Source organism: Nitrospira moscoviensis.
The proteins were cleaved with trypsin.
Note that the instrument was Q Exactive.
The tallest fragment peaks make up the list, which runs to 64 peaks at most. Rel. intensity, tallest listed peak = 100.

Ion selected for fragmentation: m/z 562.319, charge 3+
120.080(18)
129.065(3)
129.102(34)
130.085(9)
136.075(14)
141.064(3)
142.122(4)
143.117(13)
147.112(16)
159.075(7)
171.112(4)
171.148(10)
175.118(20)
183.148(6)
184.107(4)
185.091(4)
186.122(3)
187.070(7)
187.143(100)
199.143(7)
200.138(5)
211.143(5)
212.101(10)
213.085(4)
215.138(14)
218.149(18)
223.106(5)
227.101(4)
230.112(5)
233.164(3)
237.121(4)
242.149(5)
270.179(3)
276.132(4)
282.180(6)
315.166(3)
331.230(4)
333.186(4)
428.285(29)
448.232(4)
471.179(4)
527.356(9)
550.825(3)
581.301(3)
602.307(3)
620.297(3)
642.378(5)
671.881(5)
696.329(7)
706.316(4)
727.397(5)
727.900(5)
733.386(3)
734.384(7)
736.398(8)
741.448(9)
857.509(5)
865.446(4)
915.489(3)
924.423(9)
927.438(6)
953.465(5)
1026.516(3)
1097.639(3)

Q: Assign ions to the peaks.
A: y1-H2O at 129.102, y1-NH3 at 130.085, y1 at 147.112, internal PL-CO at 183.148, a2 at 187.143, y2-H2O at 200.138, internal PL at 211.143, internal QT-H2O at 212.101, b2 at 215.138, y2 at 218.149, internal QT at 230.112, internal IQ at 242.149, internal PLA at 282.180, y3 at 331.230, y4 at 428.285, y5 at 527.356, y6 at 642.378, y13²⁺ at 671.881, y14-NH3²⁺ at 727.397, y14-NH3²⁺ iso1 at 727.900, y7 at 741.448

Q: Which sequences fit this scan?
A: TIQTSGDKIVDVPLAK
Certainty: 99%
Another precursor seems to contribute: GAFILTADGTR/2 at m/z 561.30, with b2 at 129.065, y1 at 175.118, b3 at 276.132, y3 at 333.186, y6 at 620.297, y7 at 733.386